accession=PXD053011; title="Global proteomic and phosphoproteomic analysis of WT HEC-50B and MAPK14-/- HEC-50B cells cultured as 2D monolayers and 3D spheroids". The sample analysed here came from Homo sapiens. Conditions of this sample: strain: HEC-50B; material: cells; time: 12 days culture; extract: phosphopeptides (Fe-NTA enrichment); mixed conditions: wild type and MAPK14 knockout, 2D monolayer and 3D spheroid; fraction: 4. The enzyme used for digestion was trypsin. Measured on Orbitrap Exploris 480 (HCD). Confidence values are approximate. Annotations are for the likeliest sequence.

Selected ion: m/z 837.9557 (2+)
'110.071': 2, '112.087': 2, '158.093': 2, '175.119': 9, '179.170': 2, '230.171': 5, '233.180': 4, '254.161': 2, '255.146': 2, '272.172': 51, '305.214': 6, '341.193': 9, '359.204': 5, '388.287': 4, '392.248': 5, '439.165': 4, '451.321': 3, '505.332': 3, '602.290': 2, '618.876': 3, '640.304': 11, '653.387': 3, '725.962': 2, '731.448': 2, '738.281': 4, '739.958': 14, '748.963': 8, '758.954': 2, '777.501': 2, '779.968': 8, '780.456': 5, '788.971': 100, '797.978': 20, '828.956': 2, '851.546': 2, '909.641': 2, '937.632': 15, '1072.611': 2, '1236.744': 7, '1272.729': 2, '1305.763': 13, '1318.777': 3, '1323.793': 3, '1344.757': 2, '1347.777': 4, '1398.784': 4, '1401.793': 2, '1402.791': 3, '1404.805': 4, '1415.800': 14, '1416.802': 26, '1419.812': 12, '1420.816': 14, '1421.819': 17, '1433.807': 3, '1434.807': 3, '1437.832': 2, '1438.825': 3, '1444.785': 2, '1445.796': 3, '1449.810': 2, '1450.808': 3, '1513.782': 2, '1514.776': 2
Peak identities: y(1) +R (175.119), y(2) +P (272.172), y(6) (738.281), b(1) +(tmtpro)-S (392.248), b(2) +I (505.332), b(3) +K(tmtpro) (937.632), b(6) +PSD (1236.744), b(6)++ (618.876), y(1)-NH3 (158.093), y(2)-H2O (254.161), y(2)-NH3 (255.146), y(3)-H3PO4 (341.193), y(6)-H3PO4 (640.304), y(7)-H3PO4 (1072.611), b(7)-H3PO4 (1305.763), b(7)-H3PO4++ (653.387), a(3) (909.641), precursor-H3PO4++ (788.971), precursor-H2O++ (828.956), imm. R-NH3 (112.087), intact tag (305.214)
Rank 1: (tmtpro)-SIK(tmtpro)PSDS(ph)PR 0.99
Mods: a TMTpro tag on the N-terminus, a TMTpro tag on K3 and phosphorylation on S7 | Formula: C57[13C]14H122N15[15N]4O24P | Mass error: -1.8 ppm | Matched intensity: 52% | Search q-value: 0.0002 | Protein: Zinc finger protein 592 (ZNF592, Q92610) | Residues: 342-350